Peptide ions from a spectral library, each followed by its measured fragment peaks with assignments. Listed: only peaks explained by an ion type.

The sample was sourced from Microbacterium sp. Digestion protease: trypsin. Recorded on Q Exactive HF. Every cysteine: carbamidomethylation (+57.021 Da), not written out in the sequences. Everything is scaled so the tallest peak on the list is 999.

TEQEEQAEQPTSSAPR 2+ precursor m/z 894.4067
175.117	21	y1
203.102	104	a2
231.097	132	b2
240.098	84	int(EQ-H2O)
258.109	220	int(EQ)
272.171	257	y2
341.146	21	b3-H2O
343.210	72	y3
359.157	171	b3
369.138	92	int(EQE-H2O)
387.151	118	int(EQE)
430.240	77	y4
470.188	71	b4-H2O
471.167	25	b4-NH3
488.201	143	b4
517.273	73	y5
599.226	35	b5-H2O
617.243	37	b5
715.375	999	y7
745.302	32	b6
798.324	37	b7-H2O
816.335	91	b7
826.405	63	y8-NH3
843.429	383	y8
945.376	32	b8
954.468	26	y9-H2O
955.441	23	y9-NH3
972.477	408	y9
1043.511	479	y10
1073.445	21	b9
1153.553	30	y11-H2O
1154.548	38	y11-NH3
1171.566	332	y11
1300.608	261	y12
1429.641	166	y13
1557.728	27	y14
Reliability: firm, 99%

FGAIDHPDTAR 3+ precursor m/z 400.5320
86.097	151	imm. L/I
110.072	163	imm. H
120.081	999	imm. F
129.066	11	int(GA)
175.119	48	y1
177.102	56	a2
205.097	76	b2
225.098	28	int(DH-CO)
253.093	73	int(DH)
280.144	14	y5^2
339.672	11	y6-H2O^2
347.204	106	y3
348.675	16	y6^2
462.228	33	y4
526.760	35	y10^2
559.283	344	y5
696.345	77	y6
811.372	56	y7
Reliability: firm, 99%

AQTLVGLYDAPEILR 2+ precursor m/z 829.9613
175.118	70	y1
200.102	248	b2
215.138	195	int(TL)
283.139	265	b3-H2O
301.149	273	b3
396.222	165	b4-H2O
414.234	81	b4
698.420	510	y6
813.446	89	y7
976.508	289	y8
1146.618	999	y10
1245.681	320	y11
1358.772	69	y12
Reliability: firm, 99%